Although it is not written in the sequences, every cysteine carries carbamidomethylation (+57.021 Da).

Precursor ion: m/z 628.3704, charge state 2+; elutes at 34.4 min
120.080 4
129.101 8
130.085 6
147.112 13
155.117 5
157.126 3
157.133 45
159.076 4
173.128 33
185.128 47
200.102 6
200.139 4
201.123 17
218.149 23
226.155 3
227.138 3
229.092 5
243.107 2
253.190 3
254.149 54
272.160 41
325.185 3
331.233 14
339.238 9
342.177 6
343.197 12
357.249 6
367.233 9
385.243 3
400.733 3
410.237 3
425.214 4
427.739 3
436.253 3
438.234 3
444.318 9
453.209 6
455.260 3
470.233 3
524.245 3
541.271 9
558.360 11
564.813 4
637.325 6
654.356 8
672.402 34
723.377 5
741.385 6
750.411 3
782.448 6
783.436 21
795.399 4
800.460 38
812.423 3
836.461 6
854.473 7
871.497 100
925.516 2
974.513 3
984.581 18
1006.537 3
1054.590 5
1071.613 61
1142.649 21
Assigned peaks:
mz,ion
147.11,y(1) +K
218.15,y(2) +A
331.23,y(3) +L
444.32,y(4) +L
558.36,y(5) +N
672.40,y(6) +N
800.46,y(7) +Q
400.73,y(7)++
871.50,y(8) +A
436.25,y(8)++
984.58,y(9) +L
1071.61,y(10) +S
1142.65,y(11) +A
185.13,b(2) +IA
272.16,b(3) +S
385.24,b(4) +L
812.42,b(8)
925.52,b(9) +L
129.10,y(1)-H2O
130.09,y(1)-NH3
200.14,y(2)-H2O
201.12,y(2)-NH3
783.44,y(7)-NH3
854.47,y(8)-NH3
427.74,y(8)-NH3++
1054.59,y(10)-NH3
254.15,b(3)-H2O
367.23,b(4)-H2O
795.40,b(8)-NH3
157.13,a(2)
357.25,a(4)
159.08,int. AS
200.10,int. AQ
229.09,int. NN
243.11,int. QN
342.18,int. NNL
343.20,int. ASLA
455.26,int. NNLL
470.23,int. QNNL
Ranking:
  IASLAQNNLLAK (high)
Chemical formula: C55H98N16O17 | Monoisotopic mass: 1254.7296 Da | Precursor mass error: -2.7 ppm | Bond coverage: 11 of 11 | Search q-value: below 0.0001 | From protein: Release factor glutamine methyltransferase (prmC, A5F9R7) | Location: 229-240 | Taxon: Flavobacterium johnsoniae | Observed mass: 1254.726 Da

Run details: The material is from Flavobacterium johnsoniae UW101. The proteins had been digested by trypsin. The peptides were measured on Orbitrap Fusion Lumos.